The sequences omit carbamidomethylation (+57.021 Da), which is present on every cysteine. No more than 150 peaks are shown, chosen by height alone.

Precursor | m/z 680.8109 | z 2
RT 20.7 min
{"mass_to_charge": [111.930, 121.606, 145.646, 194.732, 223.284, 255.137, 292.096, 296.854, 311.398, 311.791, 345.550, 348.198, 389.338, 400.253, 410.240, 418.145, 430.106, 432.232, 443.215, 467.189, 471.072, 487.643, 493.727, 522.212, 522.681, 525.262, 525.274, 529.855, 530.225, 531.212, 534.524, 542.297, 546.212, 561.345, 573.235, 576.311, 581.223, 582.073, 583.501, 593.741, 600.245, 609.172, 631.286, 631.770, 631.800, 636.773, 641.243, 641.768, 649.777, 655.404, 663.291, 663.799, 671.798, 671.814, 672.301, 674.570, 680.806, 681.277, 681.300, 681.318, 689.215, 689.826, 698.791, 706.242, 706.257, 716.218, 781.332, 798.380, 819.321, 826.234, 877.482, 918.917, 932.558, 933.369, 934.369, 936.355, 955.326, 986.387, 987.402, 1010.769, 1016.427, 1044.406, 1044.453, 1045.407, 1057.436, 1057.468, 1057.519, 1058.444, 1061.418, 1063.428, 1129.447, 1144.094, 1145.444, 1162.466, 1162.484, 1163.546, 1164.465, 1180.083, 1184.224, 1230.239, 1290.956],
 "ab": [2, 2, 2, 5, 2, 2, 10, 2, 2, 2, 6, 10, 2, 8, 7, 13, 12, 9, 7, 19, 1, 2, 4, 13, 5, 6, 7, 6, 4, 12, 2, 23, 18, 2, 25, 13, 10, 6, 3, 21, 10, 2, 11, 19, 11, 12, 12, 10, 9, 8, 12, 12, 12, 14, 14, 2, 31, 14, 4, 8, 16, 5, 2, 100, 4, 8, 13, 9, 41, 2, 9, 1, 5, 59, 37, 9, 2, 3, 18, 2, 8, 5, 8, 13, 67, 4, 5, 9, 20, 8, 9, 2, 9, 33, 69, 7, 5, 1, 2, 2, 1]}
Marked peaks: 418.145 -> y2 +Y(+79.97)R, 546.212 -> y3 +Q, 706.242 -> y4 +C, 819.321 -> y5 +I, 933.369 -> y6 +N, 467.189 -> y6(2+), 1061.418 -> y7 +Q, 531.212 -> y7(2+), 1162.466 -> y8 +T, 631.286 -> y9(2+) +V, 542.297 -> b5, 689.215 -> y4-17, 1044.406 -> y7-17, 1145.444 -> y8-17, 573.235 -> y8-17(2+), 410.240 -> b4-18, 525.262 -> b5-17, 798.380 -> b7-17, 671.798 -> parent-18(2+), 672.301 -> parent-17(2+), 680.806 -> parent(2+), 934.369 -> y6 13C
Best hit: VVTQNICQY(+79.97)R
P(correct): 99%
PTMs: phosphorylation on Y9; Monoisotopic mass: 1359.6006 Da; Matched intensity: 45%; Protein: Cell cycle and apoptosis regulator protein 2 (CCAR2, Q8N163); Location: 748-757; Precursor neutral mass: 1359.607 Da; Order not fixed by the main ion series: Y9-R10

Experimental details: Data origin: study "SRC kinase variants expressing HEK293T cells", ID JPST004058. The material is from Homo sapiens. Peptides were produced with trypsin as the protease.